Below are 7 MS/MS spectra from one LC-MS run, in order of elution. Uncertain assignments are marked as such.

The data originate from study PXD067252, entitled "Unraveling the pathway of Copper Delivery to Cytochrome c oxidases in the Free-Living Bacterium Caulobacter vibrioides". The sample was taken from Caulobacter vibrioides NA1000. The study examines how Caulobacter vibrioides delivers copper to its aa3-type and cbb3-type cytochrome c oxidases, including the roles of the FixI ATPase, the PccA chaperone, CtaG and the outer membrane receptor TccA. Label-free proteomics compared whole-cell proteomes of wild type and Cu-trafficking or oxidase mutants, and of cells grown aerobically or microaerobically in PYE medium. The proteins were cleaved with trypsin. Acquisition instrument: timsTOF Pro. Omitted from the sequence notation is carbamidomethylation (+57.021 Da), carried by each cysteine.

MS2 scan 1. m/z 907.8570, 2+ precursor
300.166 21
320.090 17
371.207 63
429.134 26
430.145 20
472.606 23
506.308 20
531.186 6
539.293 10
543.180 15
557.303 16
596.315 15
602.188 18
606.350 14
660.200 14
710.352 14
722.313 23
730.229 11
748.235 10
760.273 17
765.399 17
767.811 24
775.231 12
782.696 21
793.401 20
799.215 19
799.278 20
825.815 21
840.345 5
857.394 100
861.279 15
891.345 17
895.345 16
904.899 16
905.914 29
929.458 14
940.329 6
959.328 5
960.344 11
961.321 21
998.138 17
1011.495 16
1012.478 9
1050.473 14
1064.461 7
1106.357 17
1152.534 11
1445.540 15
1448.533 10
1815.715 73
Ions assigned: none
Peptide: unidentified

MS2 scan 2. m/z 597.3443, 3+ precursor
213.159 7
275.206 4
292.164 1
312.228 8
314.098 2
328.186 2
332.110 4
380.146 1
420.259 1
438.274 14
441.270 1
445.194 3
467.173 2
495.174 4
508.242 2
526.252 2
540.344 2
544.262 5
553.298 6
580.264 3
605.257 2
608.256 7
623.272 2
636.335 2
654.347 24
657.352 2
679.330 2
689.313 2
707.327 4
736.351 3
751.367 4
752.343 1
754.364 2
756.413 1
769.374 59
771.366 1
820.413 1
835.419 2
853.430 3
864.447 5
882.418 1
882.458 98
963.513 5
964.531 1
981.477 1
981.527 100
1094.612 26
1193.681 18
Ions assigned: none
Peptide: no reliable match
Some peaks fit a peptide that may have been co-isolated: VLVLDTDYKK, charge 2, m/z 597.34; its peaks: b2 at 213.159, y2 at 275.206, b3 at 312.228, y3 at 438.274, y4 at 553.298, y5 at 654.347, b7 at 756.413, y6 at 769.374, y7 at 882.458, y8 at 981.527, y9 at 1094.612

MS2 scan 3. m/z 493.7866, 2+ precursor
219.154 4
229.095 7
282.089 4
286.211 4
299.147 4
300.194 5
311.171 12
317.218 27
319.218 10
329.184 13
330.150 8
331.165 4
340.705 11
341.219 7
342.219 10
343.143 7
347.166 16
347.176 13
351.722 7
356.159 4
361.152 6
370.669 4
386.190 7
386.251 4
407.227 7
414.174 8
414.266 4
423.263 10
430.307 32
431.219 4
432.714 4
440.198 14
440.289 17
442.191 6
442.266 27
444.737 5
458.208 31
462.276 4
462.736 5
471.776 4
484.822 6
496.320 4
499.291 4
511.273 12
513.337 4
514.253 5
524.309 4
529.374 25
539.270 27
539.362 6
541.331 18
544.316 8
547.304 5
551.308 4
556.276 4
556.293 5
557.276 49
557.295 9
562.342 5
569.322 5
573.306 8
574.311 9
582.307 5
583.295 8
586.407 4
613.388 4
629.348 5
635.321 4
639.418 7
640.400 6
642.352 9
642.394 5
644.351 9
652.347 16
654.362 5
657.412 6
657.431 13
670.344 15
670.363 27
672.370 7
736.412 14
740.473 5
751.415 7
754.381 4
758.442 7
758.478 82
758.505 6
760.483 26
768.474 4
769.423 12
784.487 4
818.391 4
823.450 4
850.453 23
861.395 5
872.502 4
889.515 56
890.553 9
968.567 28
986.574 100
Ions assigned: none
Peptide: unknown

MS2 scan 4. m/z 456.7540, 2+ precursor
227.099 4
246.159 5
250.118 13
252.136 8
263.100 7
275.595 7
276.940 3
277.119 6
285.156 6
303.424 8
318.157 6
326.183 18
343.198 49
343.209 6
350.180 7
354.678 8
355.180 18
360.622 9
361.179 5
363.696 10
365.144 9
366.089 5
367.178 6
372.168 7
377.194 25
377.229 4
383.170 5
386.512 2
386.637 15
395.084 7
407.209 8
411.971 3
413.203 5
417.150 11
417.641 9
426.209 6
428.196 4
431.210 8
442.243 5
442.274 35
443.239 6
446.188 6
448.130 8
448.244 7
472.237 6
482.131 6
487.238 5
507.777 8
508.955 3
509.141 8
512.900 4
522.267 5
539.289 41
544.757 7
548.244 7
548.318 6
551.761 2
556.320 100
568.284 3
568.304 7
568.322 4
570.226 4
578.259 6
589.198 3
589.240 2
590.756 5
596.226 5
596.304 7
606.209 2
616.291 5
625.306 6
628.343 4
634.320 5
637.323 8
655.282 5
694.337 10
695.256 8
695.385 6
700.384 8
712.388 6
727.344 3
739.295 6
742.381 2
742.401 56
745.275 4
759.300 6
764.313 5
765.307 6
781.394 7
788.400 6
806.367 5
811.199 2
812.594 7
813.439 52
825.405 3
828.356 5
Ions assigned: y2 at 246.159, y3 at 343.209, y4 at 442.274, y5 at 556.320, y6 at 742.401, y7 at 813.439, y3-NH3 at 326.183, y5-NH3 at 539.289, prec-NH3^2+ at 448.244, int AWN at 372.168
Peptide: VAWNVPAR
Estimated probability: 0.95
Calculated monoisotopic mass: 911.4977 Da | Intensity explained: 36% | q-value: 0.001 | Source protein: FepC-type transporter protein (CCNA_01251, A0A0H3C7H8) | Residues: 89-96

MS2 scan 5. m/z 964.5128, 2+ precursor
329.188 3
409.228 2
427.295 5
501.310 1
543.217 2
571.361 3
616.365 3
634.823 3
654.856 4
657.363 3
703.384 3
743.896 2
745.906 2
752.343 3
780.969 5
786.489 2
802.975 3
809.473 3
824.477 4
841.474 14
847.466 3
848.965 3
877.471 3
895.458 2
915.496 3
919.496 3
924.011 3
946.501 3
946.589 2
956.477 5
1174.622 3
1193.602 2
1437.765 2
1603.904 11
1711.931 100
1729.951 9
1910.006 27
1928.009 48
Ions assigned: none
Peptide: no confident match

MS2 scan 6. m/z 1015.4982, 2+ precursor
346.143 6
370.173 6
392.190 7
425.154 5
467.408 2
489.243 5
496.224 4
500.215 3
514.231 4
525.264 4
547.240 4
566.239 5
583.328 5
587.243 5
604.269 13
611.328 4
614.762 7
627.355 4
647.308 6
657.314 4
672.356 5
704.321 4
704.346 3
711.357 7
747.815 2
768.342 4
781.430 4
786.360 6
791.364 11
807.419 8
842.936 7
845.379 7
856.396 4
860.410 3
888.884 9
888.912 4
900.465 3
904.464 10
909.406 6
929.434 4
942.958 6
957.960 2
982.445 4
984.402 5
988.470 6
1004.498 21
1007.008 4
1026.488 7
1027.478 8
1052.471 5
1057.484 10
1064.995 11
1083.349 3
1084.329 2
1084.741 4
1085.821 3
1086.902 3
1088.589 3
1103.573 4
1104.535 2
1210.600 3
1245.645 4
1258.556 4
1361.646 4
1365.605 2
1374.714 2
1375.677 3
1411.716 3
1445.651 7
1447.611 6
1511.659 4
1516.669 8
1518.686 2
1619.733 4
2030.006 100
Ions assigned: none
Peptide: no reliable match

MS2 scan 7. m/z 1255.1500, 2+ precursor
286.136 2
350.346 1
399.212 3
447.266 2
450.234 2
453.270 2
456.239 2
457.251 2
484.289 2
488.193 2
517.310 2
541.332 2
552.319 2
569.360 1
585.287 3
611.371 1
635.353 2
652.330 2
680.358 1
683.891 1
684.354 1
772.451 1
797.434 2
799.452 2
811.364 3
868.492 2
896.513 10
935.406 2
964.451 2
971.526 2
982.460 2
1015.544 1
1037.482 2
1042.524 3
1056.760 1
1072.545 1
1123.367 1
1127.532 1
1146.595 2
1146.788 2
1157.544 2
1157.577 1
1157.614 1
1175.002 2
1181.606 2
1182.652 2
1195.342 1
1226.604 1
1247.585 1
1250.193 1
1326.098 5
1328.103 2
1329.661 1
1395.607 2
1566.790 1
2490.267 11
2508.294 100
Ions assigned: none
Peptide: unassigned